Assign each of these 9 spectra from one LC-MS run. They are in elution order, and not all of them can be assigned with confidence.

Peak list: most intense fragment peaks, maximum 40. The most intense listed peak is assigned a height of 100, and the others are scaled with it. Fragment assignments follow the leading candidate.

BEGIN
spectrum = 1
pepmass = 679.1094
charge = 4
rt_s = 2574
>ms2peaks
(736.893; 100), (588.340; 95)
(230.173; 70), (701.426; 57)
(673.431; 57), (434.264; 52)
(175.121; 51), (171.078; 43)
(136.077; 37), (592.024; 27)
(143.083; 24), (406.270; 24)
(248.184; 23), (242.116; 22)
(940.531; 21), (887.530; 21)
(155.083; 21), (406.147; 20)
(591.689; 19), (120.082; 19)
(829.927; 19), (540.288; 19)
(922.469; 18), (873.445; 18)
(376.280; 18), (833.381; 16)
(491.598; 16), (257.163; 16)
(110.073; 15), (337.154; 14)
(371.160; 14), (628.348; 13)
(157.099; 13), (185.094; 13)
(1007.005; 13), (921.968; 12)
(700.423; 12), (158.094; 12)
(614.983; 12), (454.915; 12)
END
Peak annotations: y1 +R 175.121 | y9 833.381 | y13^2 736.893 | y13^3 491.598 | y15^2 +GE 829.927 | y16^2 +S 873.445 | y17^2 +P 921.968 | y17^3 614.983 | y19^2 +P(ox)G 1007.005 | b2 +(tmt)-GF 434.264 | b4 +PG 588.340 | b5 +L 701.426 | y1-17 158.094 | a2 406.270 | a5 673.431 | P(ox)G-28 internal 143.083 | PG internal 155.083 | PS-28 internal 157.099 | P(ox)G internal 171.078 | PS internal 185.094 | GPS internal 242.116 | PSGE internal 371.160 | imm F 120.082 | whole tag 230.173 | y17^2 isotope 922.469
Putative peptide: (tmt)-GFPGLP(ox)GPSGEPGK(tmt)QGPSGSSGER - 40%
Neutral mass: 2712.408 Da

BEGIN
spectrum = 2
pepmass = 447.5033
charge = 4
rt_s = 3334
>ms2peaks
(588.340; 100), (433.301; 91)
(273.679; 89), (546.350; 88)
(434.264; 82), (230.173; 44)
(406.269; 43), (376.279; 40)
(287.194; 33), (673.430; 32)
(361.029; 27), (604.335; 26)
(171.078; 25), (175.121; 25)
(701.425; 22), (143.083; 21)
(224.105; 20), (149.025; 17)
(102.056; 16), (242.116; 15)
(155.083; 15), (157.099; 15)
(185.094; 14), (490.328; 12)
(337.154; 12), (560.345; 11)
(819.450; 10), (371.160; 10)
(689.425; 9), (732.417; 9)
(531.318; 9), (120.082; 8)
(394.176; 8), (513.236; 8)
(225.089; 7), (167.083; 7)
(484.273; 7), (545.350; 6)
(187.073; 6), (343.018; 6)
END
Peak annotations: y1 +K(tmt) 376.279 | y2 +G 433.301 | y3 +P(ox) 546.350 | y3^2 273.679 | y5 +GE 732.417 | y6 +S 819.450 | b1 +(tmt)-G 287.194 | b2 +F 434.264 | b3 +P 531.318 | b4 +G 588.340 | b5 +L 701.425 | a2 406.269 | a4 560.345 | a5 673.430 | P(ox)G-28 internal 143.083 | PG internal 155.083 | PS-28 internal 157.099 | PS-18 internal 167.083 | P(ox)G internal 171.078 | PS internal 185.094 | GE internal 187.073 | GPS-18 internal 224.105 | GPS internal 242.116 | PSGE internal 371.160 | imm E 102.056 | imm F 120.082 | whole tag 230.173
Putative peptide: (tmt)-GFPGLP(ox)GPSGEP(ox)GK(tmt) - 70%
Neutral mass: 1785.984 Da

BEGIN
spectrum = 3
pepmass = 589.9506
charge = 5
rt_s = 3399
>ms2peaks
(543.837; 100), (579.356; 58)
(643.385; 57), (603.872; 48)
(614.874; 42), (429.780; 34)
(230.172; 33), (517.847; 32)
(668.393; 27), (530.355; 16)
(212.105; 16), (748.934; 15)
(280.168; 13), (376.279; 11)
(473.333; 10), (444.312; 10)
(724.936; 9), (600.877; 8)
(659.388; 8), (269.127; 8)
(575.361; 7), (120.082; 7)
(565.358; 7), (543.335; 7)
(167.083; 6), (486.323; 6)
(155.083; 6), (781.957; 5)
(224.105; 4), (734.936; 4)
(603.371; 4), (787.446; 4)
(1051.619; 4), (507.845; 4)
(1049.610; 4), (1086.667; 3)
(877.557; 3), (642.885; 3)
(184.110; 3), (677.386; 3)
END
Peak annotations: y1 +K(tmt) 376.279 | y2 +P 473.333 | y3 +G 530.355 | y4^2 +K(tmt) 444.312 | y5^2 +F 517.847 | y6^2 +D 575.361 | y7^2 +G 603.872 | y8^2 +E 668.393 | y9^2 +L 724.936 | y10^2 +N 781.957 | b4^2 429.780 | b5^2 +L 486.323 | b6 +D 1086.667 | b6^2 543.837 | b7^2 +A 579.356 | b8^2 +A 614.874 | b9^2 +G 643.385 | b11^2 +PN 748.934 | y8-18^2 659.388 | GP internal 155.083 | PN-28 internal 184.110 | PN internal 212.105 | GPN internal 269.127 | GDFK(tmt) internal 677.386 | imm F 120.082 | whole tag 230.172
Putative peptide: (tmt)-VK(tmt)GDLDAAGPNLEGDFK(tmt)GPK(tmt) at M+1 - 99%
PTMs: a TMT 6/10/11-plex tag on the N-terminus, a TMT 6/10/11-plex tag on K2, a TMT 6/10/11-plex tag on K17 and a TMT 6/10/11-plex tag on K20 | Share of listed intensity explained: 88% | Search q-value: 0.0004 | Neutral mass: 2944.717 Da (M+1 peak) | Order taken from the database: V1-D4

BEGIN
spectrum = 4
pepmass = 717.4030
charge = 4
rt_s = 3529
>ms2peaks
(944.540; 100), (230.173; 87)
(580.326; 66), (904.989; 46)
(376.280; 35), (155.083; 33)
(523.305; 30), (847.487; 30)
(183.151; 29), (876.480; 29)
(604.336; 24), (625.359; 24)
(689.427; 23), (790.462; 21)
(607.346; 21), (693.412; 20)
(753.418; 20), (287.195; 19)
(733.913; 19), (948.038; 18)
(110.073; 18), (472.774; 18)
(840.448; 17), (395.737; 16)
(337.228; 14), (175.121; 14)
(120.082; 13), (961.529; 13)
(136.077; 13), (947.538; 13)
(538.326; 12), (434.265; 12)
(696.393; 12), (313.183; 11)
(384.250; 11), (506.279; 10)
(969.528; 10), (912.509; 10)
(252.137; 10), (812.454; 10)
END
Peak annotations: y1 +R 175.121 | y5 523.305 | y6 +G 580.326 | y7 +I 693.412 | y8 +P 790.462 | y8^2 395.737 | y9 +G 847.487 | y10 +P 944.540 | y10^2 472.774 | b1 +(tmt)-G 287.195 | b2 +P 384.250 | b4 +PG 538.326 | b5 +S 625.359 | b6 +A 696.393 | b7 +G 753.418 | b8 +S 840.448 | b12^2 733.913 | b15^2 +GLN(deam) 876.480 | b16^2 +G 904.989 | b17^2 +L 961.529 | y5-17 506.279 | b5-18 607.346 | a8 812.454 | PG internal 155.083 | PPG internal 252.137 | whole tag 230.173
Putative peptide: (tmt)-GPPGSAGSPGK(tmt)DGLN(deam)GLPGPIGPPGPR at M+1 - 90%
PTMs: a TMT 6/10/11-plex tag on the N-terminus, a TMT 6/10/11-plex tag on K11 and deamidation on N15 | Share of listed intensity explained: 74% | Neutral mass: 2865.583 Da (M+1 peak) | Order taken from the database: P3-G4, P9-D12, G13-N15, P23-P26

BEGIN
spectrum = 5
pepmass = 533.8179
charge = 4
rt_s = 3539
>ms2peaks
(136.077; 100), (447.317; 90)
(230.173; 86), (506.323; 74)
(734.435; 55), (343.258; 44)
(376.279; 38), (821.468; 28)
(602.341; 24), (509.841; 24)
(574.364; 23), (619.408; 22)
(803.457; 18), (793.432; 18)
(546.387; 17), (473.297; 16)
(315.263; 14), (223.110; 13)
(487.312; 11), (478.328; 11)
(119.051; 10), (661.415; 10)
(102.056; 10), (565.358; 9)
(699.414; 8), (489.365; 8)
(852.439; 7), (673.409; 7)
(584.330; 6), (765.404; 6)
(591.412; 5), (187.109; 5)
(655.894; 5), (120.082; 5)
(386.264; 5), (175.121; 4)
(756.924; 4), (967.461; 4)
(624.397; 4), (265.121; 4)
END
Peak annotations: y1 +K(tmt) 376.279 | y2 +A 447.317 | y3 +V 546.387 | y4 +D 661.415 | y5^2 +K(tmt) 509.841 | y6^2 +E 574.364 | y7^2 +Y 655.894 | y8^2 +S 699.414 | y9^2 +D 756.924 | b1 +(tmt)-L 343.258 | b2 +Y 506.323 | b3 +I 619.408 | b4 +D 734.435 | b5 +S 821.468 | b9^2 793.432 | y6-18^2 565.358 | b5-18 803.457 | a1 315.263 | a2 478.328 | a3 591.412 | K(tmt)D internal 473.297 | EK(tmt) internal 487.312 | EK(tmt)D-18 internal 584.330 | EK(tmt)D internal 602.341 | YEK(tmt)D internal 765.404 | imm E 102.056 | imm Y 136.077 | whole tag 230.173
Putative peptide: (tmt)-LYIDSYEK(tmt)DVAK(tmt) at M+1 - 99%
PTMs: a TMT 6/10/11-plex tag on the N-terminus, a TMT 6/10/11-plex tag on K8 and a TMT 6/10/11-plex tag on K12 | Share of listed intensity explained: 91% | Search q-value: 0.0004 | Neutral mass: 2131.242 Da (M+1 peak) | Order taken from the database: none

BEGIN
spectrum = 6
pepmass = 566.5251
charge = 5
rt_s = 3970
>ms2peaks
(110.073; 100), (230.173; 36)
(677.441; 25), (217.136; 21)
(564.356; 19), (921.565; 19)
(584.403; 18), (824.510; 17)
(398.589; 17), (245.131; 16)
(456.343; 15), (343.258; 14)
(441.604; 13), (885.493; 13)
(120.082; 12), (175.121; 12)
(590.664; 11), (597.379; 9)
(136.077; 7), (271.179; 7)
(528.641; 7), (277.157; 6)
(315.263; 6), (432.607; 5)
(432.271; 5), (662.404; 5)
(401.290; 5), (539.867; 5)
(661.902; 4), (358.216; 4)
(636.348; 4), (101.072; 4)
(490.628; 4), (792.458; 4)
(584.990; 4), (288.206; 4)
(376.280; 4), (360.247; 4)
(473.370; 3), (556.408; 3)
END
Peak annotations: y1 +R 175.121 | y2 +I 288.206 | y3 +I 401.290 | y4 +Y 564.356 | y5 +I 677.441 | y6 +F 824.510 | y7 +P 921.565 | b1 +(tmt)-I 343.258 | b2 +L 456.343 | b3 +Q 584.403 | b5^2 +HK(tmt) 539.867 | b5^3 360.247 | b6^2 +D 597.379 | b6^3 398.589 | b7^2 +E 661.902 | b7^3 441.604 | b8^3 +F 490.628 | b9^2 +N 792.458 | b9^3 528.641 | b11^2 +AD 885.493 | b11^3 590.664 | b12^3 +H 636.348 | y2-17 271.179 | a1 315.263 | a3 556.408 | PF-28 internal 217.136 | PF internal 245.131 | IY internal 277.157 | PFI internal 358.216 | imm Q 101.072 | imm H 110.073 | imm F 120.082 | imm Y 136.077 | whole tag 230.173 | b7^2 isotope 662.404
Putative peptide: (tmt)-ILQHK(tmt)DEFNADHPFIYIIR at M+1 - 99%
PTMs: a TMT 6/10/11-plex tag on the N-terminus and a TMT 6/10/11-plex tag on K5 | Share of listed intensity explained: 96% | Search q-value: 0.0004 | Neutral mass: 2827.589 Da (M+1 peak) | Order taken from the database: H4-K5, A10-D11

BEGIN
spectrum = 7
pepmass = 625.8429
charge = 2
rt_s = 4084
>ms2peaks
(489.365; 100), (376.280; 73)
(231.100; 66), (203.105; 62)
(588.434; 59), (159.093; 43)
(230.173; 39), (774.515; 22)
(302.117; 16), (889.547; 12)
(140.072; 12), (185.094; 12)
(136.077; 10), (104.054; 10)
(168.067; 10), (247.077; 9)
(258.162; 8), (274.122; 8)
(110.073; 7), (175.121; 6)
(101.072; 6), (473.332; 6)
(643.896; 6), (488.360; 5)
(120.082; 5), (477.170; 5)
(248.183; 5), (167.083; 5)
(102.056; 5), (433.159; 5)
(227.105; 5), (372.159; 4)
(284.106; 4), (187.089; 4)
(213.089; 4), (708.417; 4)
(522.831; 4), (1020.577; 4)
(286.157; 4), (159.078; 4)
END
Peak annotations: y1 +K(tmt) 376.280 | y2 +L 489.365 | y3 +V 588.434 | y4 +W 774.515 | y5 +D 889.547 | y6 +M 1020.577 | b2 +TE 231.100 | b4 +MD 477.170 | b2-18 213.089 | a2 203.105 | MD internal 247.077 | WV-28 internal 258.162 | DW-28 internal 274.122 | WV internal 286.157 | DW internal 302.117 | MDW internal 433.159 | imm E 102.056 | imm M 104.054 | imm W 159.093 | whole tag 230.173
Putative peptide: TEMDWVLK(tmt) - 99%
PTMs: a TMT 6/10/11-plex tag on K8 | Share of listed intensity explained: 82% | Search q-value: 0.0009 | Neutral mass: 1249.671 Da | Order taken from the database: T1-E2

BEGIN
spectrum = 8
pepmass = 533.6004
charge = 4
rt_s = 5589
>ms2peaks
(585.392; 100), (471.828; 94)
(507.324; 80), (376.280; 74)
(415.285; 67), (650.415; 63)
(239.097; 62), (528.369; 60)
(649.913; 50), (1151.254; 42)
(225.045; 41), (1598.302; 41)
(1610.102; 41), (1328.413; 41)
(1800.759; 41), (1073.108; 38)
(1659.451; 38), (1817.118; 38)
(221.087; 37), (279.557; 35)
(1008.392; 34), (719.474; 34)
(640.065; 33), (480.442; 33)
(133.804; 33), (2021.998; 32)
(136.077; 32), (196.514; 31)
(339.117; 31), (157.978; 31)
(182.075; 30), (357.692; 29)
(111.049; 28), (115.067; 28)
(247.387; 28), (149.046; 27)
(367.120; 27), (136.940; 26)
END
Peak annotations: y1 +K(tmt) 376.280 | y2 +M 507.324 | y4 +LV 719.474 | b3^2 +(tmt)-K(tmt)EL 415.285 | b4^2 +I 471.828 | b5^2 +I 528.369 | b6^2 +N 585.392 | b7^2 +E 649.913 | b7^2 isotope 650.415
Putative peptide: (tmt)-K(tmt)ELIINEILVMK(tmt) at M+1 - 99%
PTMs: a TMT 6/10/11-plex tag on the N-terminus, a TMT 6/10/11-plex tag on K1 and a TMT 6/10/11-plex tag on K12 | Share of listed intensity explained: 38% | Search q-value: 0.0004 | Neutral mass: 2130.372 Da (M+1 peak) | Order taken from the database: K1-L3, L9-V10

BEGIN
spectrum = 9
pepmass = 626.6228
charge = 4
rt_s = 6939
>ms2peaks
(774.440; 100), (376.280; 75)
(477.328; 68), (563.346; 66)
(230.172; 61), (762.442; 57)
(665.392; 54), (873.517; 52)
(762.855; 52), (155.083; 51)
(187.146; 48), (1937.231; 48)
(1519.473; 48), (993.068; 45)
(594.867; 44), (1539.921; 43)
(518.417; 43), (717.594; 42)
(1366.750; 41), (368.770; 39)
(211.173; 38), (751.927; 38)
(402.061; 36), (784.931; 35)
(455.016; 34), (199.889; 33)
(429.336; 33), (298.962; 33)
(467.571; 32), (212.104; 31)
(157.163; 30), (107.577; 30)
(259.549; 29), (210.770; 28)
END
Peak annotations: y1 +K(tmt) 376.280 | y2 +T 477.328 | y4 +GM 665.392 | y5 +P 762.442 | b3 +(tmt)-VFS 563.346 | b5 +PN 774.440 | b6 +V 873.517 | whole tag 230.172
Putative peptide: (tmt)-VFSPNVVNLTLVDLPGMTK(tmt) at M+1 - 90%
PTMs: a TMT 6/10/11-plex tag on the N-terminus and a TMT 6/10/11-plex tag on K19 | Share of listed intensity explained: 35% | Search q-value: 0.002 | Neutral mass: 2502.462 Da (M+1 peak) | Order taken from the database: V1-S3, P4-N5, V7-L14, G16-M17

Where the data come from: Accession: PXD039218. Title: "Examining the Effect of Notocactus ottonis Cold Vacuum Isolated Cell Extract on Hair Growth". Experimental condition: organism: Mus musculus; material: skin; treatment: vehicle (propylene glycol, ethanol, water); time: 1 week; fraction: 4. Enzymatic digestion was performed using trypsin. Instrument: Q Exactive (fragmentation by HCD).